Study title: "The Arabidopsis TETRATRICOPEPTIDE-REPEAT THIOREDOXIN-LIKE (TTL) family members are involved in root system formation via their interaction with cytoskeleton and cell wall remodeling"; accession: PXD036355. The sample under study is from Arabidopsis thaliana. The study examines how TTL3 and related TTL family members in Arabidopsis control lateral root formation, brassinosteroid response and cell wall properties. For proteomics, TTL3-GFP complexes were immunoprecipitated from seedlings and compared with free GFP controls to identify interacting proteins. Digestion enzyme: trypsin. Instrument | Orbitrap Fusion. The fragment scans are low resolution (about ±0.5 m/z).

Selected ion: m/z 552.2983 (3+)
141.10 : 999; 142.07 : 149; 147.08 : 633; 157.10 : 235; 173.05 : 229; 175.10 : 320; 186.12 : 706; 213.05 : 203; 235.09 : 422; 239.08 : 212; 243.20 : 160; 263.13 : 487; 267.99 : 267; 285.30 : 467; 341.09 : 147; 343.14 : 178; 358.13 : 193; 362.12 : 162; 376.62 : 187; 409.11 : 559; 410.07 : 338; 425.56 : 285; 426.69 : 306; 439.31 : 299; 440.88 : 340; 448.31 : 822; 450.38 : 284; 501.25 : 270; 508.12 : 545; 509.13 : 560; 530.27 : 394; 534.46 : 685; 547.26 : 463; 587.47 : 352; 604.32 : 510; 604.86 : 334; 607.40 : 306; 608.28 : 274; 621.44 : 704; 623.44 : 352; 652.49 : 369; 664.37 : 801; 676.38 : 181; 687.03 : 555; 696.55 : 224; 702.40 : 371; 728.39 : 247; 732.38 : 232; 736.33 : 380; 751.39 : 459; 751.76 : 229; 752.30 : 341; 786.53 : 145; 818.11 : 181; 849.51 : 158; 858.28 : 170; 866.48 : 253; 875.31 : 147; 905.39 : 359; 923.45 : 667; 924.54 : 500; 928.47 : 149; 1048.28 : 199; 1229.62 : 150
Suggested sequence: [+57.0215]-KVYVGQGDSGVVYVK - about even, 60% or K[+57.0215]VYVGQGDSGVVYVK - less likely, 30%
Too few site-determining ions to place the modification firmly.
Identified fragments under the best match:
- 147.08: y1
- 186.12: b1
- 285.30: b2
- 376.62: y7++
- 409.11: y3
- 448.31: b3
- 530.27: b4-NH3
- 547.26: b4
- 604.32: b5 or y12++
- 607.40: y5
- 664.37: y6
- 696.55: b13-H2O++
- 732.38: b6
- 751.39: y7
- 866.48: y8
- 923.45: y9
- 924.54: y9 M+1
- 1229.62: b12-NH3